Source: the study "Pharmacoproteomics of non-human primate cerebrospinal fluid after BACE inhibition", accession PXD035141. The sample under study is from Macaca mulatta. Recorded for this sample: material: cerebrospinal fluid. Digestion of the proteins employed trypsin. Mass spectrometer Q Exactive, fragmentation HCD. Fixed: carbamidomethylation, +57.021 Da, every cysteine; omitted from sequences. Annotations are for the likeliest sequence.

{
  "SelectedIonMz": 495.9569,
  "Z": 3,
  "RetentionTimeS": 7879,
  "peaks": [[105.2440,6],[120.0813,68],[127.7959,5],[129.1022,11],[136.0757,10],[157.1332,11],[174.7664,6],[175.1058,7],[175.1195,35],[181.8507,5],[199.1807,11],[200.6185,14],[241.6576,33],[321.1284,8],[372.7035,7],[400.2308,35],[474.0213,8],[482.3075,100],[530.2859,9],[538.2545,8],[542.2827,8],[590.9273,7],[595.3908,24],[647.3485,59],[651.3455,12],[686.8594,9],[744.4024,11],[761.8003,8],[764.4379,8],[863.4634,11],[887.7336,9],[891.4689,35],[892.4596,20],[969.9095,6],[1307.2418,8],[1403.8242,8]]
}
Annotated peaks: y4 = 482.3075, imm(F) = 120.0813, b5 = 647.3485, b7 = 891.4689, y1 = 175.1195, y4++ = 241.6576, y5 = 595.3908, b6 = 744.4024, imm(Y) = 136.0757, b6++ = 372.7035
Putative IDs:
#1 RVLYDPFLPPLR [0.90]
PTMs: none | Chemical formula: C72H112N18O16 | Calculated monoisotopic mass: 1484.8504 Da | Mass error: -1.0 ppm | Precursor neutral mass: 1484.849 Da | Residues the ladder does not order: R1-D5, P9-L11